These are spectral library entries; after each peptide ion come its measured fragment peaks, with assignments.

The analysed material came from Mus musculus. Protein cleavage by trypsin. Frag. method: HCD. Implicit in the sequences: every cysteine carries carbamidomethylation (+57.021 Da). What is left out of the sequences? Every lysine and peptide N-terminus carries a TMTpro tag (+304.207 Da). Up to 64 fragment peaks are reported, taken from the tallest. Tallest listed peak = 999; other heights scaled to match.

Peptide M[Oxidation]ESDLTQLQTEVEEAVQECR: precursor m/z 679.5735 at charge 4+
120.081 76
175.119 176 y1
181.597 308
195.076 67
197.128 77
201.123 125 int. DL-CO
212.102 125 int. TQ-H2O
213.086 88 int. TE-H2O
229.118 112 int. DL
230.113 233 int. TQ
231.097 144 int. TE
241.081 93 int. EE-H2O
242.149 111 int. QL
259.092 99 int. EE
291.149 100
305.214 95 tag ion
312.155 66 int. DLT-H2O
318.123 136 y2-NH3
325.186 79 int. LTQ-H2O
330.165 68 int. DLT
335.149 400 y2
341.145 76
343.197 84 int. LTQ
358.160 59 int. EVE
383.173 97
392.179 112
448.721 74
451.319 115
452.249 296 b1
464.191 280 y3
490.239 291
498.751 59
499.245 168
517.292 62 b2-CH4SO
530.240 91
554.268 145
574.239 91 y4-H2O
575.223 153 y4-NH3
581.291 176 b2
592.249 818 y4
619.815 87
668.323 96 b3
691.317 468 y5
719.351 313 b4-CH4SO
725.362 64
725.862 68
762.354 422 y6
764.462 61
765.338 85 b4-H2O
783.349 999 b4
832.434 78 b5-CH4SO
891.396 334 y7
896.432 397 b5
933.483 61 b6-CH4SO
979.470 94 b6-H2O
997.480 173 b6
1002.428 73 y8-H2O
1020.438 368 y8
1119.506 182 y9
1125.537 180 b7
1238.620 122 b8
1248.550 86 y10
1349.595 92 y11
1350.597 106 y11 13C
Conf.: 0.99

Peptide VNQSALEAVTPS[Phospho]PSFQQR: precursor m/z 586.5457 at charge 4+
110.071 397
167.081 180
175.118 127 y1
181.597 340
188.647 388
201.086 150
201.123 110
213.086 129
223.155 108
243.133 278
251.150 181
259.666 191
265.058 124
268.179 166
272.160 120 int. SAL
305.214 323 tag ion
314.170 181 int. ALE
341.179 240
349.692 265
351.234 431
358.206 561
367.211 135
376.287 114 a1
381.697 127 y6++
393.724 372
404.282 721 b1
407.776 247
416.208 182 y7-H3PO4++
418.297 196
423.720 144
431.235 145 y3
451.319 980
487.319 174
513.722 117 y8++
516.792 177
518.324 531 b2
532.662 512
534.794 127
538.666 114
548.791 136
553.995 464
564.403 999
578.303 215 y4
634.354 275
646.383 286 b3
665.335 292 y5
701.461 341
715.404 265 b4-H2O
718.422 209
719.929 148
720.429 178
733.415 263 b4
750.422 122
752.428 122
762.387 462 y6
782.435 453
804.451 467 b5
831.409 108 y7-H3PO4
846.433 257
859.403 717
895.519 275
928.461 935 y8-H3PO4
959.516 183
1029.509 138 y9-H3PO4
Conf.: 0.99

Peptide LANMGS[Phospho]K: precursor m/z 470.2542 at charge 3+
111.962 49
118.349 53
121.530 42
122.156 48
122.187 48
123.219 51
135.443 51
155.324 48
178.062 72
181.597 889
198.608 59
250.775 69
289.184 395 y3-H3PO4++
305.213 177 tag ion
339.677 75
355.946 77
368.546 77
382.575 76
388.286 79
395.694 80
408.950 71
418.297 467 b1
451.319 140 y1
489.334 415 b2
520.339 100 y2-H3PO4
559.355 78
575.380 114 a3
577.362 610 y3-H3PO4
593.575 88
603.377 999 b3
629.392 321
821.900 76
948.388 94
1222.034 79
1271.745 84
Conf.: 0.99

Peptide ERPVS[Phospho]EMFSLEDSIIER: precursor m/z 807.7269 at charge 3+
120.081 54 Imm-F
175.119 197 y1
181.591 27
181.598 107
269.124 24
287.135 30 y2-NH3
295.682 31 b2++
304.161 27 y2
379.745 49
400.219 27 y3-NH3
417.245 24 y3
428.253 105 b5-H3PO4++
451.320 28
470.264 41
478.777 45
484.261 45
492.775 85 b6-H3PO4++
544.297 37
558.294 32 b7-H3PO4++
573.330 63 b2-NH3
617.361 318 y5
617.831 33
631.828 39 b8-H3PO4++
632.330 52 b8-H3PO4++ 13C
666.339 23
666.841 23
675.344 54 b9-H3PO4++
718.391 23
731.887 24 b10-H3PO4++
732.387 124 y6
769.398 94
775.067 91 precursor-H3PO4+++
775.402 999
781.405 244
796.909 51
845.417 23
853.921 63 b12-H3PO4++
854.422 148
861.428 78 y7
888.432 31
888.933 68
897.436 39 b13-H3PO4++
897.938 105
945.473 38 y16-H3PO4++
945.973 57 y16-H3PO4++ 13C
974.513 46 y8
1061.544 92 y9
1073.520 52
1075.025 41
1075.530 71
1082.030 143
1082.530 251
1084.036 248
1091.036 31
1091.535 52
1093.042 30
1098.034 35
1208.612 61 y10
1209.615 63 y10 13C
1339.652 35 y11
1340.656 50 y11 13C
1469.698 23
1733.836 25 y15-H3PO4
1734.835 44 y15-H3PO4 13C
Conf.: 0.99